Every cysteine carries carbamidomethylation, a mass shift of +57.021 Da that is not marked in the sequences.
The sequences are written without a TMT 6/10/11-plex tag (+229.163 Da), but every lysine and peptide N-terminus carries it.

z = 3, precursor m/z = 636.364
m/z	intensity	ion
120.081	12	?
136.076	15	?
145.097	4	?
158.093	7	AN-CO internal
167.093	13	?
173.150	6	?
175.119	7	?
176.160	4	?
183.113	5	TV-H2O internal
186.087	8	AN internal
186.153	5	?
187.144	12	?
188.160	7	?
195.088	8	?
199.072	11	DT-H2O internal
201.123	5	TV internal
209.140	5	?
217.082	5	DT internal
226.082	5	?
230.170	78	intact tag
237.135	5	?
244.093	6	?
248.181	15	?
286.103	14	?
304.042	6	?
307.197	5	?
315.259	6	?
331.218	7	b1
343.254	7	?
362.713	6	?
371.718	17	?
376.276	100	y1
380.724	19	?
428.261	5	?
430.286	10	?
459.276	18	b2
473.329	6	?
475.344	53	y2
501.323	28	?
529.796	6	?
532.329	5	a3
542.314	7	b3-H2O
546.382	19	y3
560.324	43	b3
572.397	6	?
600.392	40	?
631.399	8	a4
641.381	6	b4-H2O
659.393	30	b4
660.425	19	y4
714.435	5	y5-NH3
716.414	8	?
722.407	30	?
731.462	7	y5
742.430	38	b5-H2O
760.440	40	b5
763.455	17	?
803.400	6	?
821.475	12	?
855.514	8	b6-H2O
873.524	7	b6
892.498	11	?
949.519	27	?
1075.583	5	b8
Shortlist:
#1 TQTVTISDTANAVK (99%)
Modified residues: only the fixed ones
Chemical formula: C76[13C]8H145N19[15N]2O28
Bond coverage: 12 of 13
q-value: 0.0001
Species: Mus musculus
Observed mass: 1906.070 Da

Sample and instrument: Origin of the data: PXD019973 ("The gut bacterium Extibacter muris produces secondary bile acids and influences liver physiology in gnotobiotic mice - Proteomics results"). organism=Mus musculus. Conditions of this sample: material: liver. Digestion was done with trypsin. MS instrument: Q Exactive HF.